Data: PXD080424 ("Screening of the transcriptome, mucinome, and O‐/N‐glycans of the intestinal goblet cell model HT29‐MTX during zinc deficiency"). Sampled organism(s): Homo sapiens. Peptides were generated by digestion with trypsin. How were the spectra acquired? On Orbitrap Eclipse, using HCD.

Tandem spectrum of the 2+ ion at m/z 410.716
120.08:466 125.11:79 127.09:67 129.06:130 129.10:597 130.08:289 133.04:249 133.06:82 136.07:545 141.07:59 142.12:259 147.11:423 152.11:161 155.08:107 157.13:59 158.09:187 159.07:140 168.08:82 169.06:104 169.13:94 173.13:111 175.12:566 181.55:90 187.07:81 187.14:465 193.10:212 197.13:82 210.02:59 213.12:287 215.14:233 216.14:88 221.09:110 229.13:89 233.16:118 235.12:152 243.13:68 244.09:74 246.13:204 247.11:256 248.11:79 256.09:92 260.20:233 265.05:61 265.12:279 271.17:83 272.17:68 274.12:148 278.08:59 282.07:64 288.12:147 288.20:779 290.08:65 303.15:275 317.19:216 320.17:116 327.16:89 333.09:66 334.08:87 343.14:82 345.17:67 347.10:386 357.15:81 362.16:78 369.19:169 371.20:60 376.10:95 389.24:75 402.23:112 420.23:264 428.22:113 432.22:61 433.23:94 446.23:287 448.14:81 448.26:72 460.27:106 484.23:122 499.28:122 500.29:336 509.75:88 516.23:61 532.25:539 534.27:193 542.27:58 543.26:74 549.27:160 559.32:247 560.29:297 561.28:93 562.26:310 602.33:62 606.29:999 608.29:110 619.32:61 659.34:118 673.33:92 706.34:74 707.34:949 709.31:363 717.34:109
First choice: LTGEC(+57.02)LK
Confidence in the match: almost certain
Not ruled out: none
Modifications: carbamidomethylation on C5; Elemental formula: C34H61N9O12S; Calculated monoisotopic mass: 819.4160 Da; Matched intensity: 30%; Species: Homo sapiens; Order not fixed by the main ion series: none
Peak assignments: {"129.10": "y(1)-18", "130.08": "y(1)-17", "133.04": "imm C(cam)", "147.11": "y(1)", "187.14": "a(2)", "197.13": "b(2)-18", "215.14": "b(2)", "260.20": "y(2)", "288.12": "internal TGE", "347.10": "internal GEC(+57.02)", "420.23": "y(3)", "549.27": "y(4)", "606.29": "y(5)", "707.34": "y(6)"}